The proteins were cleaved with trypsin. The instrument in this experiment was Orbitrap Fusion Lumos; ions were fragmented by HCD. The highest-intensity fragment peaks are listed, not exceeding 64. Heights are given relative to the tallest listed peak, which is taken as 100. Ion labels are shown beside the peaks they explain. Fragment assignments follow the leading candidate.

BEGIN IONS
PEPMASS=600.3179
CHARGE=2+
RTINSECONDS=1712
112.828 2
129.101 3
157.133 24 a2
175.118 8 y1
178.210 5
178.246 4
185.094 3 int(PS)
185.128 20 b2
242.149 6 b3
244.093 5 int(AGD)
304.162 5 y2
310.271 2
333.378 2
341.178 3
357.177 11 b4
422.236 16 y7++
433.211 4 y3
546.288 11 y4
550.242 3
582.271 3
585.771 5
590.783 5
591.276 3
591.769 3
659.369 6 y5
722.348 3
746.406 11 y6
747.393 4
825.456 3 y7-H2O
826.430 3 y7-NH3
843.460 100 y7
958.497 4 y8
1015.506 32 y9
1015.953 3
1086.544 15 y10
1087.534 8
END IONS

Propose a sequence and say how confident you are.
* LAGDPSILEER, 99%

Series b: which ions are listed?
b2, b3 and b4.